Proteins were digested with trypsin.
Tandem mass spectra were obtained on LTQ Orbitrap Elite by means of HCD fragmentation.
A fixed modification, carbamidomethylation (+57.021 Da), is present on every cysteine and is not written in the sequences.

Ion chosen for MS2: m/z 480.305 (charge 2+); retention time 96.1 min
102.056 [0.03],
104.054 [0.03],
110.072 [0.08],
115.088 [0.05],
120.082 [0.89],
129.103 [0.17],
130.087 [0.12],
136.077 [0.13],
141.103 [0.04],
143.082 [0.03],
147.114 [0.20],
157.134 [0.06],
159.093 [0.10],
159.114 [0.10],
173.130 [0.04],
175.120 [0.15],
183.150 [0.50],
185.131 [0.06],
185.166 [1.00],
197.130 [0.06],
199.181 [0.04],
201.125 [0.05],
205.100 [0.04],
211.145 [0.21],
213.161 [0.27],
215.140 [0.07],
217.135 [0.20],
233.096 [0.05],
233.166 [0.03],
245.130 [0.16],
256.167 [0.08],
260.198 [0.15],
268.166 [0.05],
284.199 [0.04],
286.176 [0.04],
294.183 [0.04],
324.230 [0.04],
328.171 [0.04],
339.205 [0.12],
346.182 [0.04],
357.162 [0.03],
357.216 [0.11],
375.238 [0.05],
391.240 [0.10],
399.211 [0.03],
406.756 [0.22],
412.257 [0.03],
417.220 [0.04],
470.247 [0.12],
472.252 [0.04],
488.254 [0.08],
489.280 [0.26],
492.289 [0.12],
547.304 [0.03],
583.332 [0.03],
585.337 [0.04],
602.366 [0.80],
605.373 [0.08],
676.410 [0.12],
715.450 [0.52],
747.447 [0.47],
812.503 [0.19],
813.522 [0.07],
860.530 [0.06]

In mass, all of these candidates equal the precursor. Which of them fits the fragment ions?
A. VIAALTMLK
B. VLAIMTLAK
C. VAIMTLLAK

Answer: A
Matching the b and y ions to the spectrum gives 10 for A, 6 for B and 4 for C.

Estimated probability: 0.99
Peaks accounted for:
- imm. M, 104.054
- y1-H2O, 129.103
- y1-NH3, 130.087
- y1, 147.114
- a2, 185.166
- b2, 213.161
- IAA internal, 256.167
- y2, 260.198
- ALT-H2O internal, 268.166
- b3, 284.199
- ALT internal, 286.176
- y5-H2O++, 294.183
- LTM-H2O internal, 328.171
- LTM internal, 346.182
- AALT internal, 357.216
- y3, 391.240
- ALTM internal, 417.220
- y4, 492.289
- y5, 605.373
- y6, 676.410
- y7, 747.447
- y8, 860.530
Likely also present: FPILNSLR, charge 2, m/z 480.29; its peaks: y1 175.120, b2 245.130, y3 375.238, y4 489.280, y5 602.366, y6 715.450, y7 812.503